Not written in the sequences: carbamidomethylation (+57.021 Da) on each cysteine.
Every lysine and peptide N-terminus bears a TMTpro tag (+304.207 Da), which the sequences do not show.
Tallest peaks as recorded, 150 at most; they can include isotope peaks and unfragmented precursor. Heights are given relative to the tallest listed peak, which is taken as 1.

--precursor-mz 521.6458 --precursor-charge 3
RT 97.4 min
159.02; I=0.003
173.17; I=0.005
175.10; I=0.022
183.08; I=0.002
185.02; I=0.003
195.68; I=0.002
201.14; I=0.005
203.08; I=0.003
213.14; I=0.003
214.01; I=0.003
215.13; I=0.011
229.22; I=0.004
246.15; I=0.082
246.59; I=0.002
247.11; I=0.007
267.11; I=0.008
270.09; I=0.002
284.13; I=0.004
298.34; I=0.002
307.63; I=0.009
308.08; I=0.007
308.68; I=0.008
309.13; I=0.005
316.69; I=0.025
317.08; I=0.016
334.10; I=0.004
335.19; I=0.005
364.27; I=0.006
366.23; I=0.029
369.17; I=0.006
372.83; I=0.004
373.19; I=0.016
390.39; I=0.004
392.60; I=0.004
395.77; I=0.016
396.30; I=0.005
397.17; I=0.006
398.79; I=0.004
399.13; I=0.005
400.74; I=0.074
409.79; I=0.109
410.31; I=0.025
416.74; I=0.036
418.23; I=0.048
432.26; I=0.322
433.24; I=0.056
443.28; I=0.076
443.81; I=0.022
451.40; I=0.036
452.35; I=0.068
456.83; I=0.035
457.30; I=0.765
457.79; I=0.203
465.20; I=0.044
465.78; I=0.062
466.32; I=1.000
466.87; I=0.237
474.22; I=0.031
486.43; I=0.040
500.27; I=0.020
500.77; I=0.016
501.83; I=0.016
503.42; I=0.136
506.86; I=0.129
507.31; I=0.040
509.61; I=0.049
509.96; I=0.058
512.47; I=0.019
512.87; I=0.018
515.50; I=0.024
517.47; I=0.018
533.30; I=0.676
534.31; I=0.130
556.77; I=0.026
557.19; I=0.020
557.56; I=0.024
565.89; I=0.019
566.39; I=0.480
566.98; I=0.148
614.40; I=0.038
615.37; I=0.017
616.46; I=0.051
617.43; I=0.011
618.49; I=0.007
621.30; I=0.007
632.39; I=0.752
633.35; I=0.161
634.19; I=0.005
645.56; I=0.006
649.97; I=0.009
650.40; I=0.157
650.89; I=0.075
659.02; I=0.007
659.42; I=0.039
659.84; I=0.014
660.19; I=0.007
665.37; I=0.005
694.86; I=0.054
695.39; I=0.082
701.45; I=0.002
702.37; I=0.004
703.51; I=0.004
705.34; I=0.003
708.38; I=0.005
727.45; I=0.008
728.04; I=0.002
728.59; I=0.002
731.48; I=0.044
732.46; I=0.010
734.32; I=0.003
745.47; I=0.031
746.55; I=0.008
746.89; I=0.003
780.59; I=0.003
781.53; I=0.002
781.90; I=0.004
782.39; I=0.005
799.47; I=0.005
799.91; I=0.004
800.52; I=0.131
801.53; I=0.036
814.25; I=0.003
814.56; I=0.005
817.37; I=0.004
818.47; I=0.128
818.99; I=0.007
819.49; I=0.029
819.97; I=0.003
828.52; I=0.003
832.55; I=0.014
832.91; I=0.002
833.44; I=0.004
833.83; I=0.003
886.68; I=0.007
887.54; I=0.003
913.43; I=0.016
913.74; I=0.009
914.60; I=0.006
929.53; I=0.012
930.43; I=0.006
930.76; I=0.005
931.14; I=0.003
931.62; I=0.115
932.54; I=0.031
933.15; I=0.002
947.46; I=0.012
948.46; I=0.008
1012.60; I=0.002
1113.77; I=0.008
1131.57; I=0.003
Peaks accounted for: y1 at 175.10 | y2 at 246.15 | y5(2+) at 316.69 | b5-H2O(2+) at 400.74 | b5(2+) at 409.79 | y7(2+) at 416.74 | b1 at 418.23 | y3 at 432.26 | y3 M+1 at 433.24 | b6-H2O(2+) at 457.30 | b6(2+) at 466.32 | y8(2+) at 474.22 | b7-H2O(2+) at 506.86 | y4 at 533.30 | y4 M+1 at 534.31 | b8(2+) at 566.39 | y5-H2O at 614.40 | y5-H2O M+1 at 615.37 | b3 at 616.46 | b3 M+1 at 617.43 | y5 at 632.39 | y5 M+1 at 633.35 | b9-H2O(2+) at 650.40 | b9(2+) at 659.42 | b10(2+) at 695.39 | b4 at 731.48 | b4 M+1 at 732.46 | y6 at 745.47 | y6 M+1 at 746.55 | b5-H2O at 800.52 | b5-H2O M+1 at 801.53 | b5 at 818.47 | b6 at 931.62 | b6 M+1 at 932.54
Candidate: LVVDSLVTWAR (prob. 0.99)
Chemical formula: C66[13C]7H120N16[15N]2O19
Precursor error: +0.2 ppm
Matched intensity: 73%
Cleavages seen: 9 of 10
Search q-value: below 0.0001
Protein match: Neopullulanase / Maltodextrin glucosidase (KY5_2221c, A0A291Q692)
Protein's organism: Streptomyces formicae
Order taken from the database: none

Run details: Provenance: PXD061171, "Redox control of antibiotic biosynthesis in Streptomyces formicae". Material from Streptomyces formicae was analysed. Recorded for this sample: material: whole-cell biomass; medium: SFM agar; time: 5 days growth. For digestion, trypsin was used. Instrument = Orbitrap Eclipse; fragmentation = CID. MS2 resolution: low (0.5 m/z tolerance).